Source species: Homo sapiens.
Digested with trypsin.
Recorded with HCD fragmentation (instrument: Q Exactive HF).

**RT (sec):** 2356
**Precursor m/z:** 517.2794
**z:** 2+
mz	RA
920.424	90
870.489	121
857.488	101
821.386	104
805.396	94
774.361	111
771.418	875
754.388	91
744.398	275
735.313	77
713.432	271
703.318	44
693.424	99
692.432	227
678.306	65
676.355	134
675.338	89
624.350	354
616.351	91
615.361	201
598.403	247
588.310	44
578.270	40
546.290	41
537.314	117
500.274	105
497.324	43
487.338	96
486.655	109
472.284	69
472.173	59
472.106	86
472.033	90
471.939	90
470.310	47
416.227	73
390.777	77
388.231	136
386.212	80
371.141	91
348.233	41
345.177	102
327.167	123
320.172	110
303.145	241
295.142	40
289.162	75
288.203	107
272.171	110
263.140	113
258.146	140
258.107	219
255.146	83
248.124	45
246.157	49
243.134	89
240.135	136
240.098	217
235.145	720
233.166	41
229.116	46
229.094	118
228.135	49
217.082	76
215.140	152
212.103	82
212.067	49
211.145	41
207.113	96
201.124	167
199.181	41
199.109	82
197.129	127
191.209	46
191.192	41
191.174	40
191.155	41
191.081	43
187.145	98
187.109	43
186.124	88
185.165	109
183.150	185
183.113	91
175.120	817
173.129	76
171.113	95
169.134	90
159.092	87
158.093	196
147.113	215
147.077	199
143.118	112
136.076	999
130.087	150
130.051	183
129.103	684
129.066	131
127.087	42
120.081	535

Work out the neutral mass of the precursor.
Computed: 1032.544 Da. Method: (m/z − 1.00728) × 2.

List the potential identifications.
YVFSAYKR
Assignment confidence: firm, 99%
Competing matches: nothing close

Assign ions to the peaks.
120.081 → imm. F
136.076 → imm. Y
158.093 → y1-17
175.120 → y1
235.145 → a2
263.140 → b2
386.212 → y6(2+)
537.314 → y4
624.350 → y5
754.388 → y6-17
771.418 → y6
870.489 → y7

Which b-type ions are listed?
b2.

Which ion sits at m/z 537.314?
The ion y4 accounts for m/z 537.314: the last 4 residues (AYKR), charge 1+.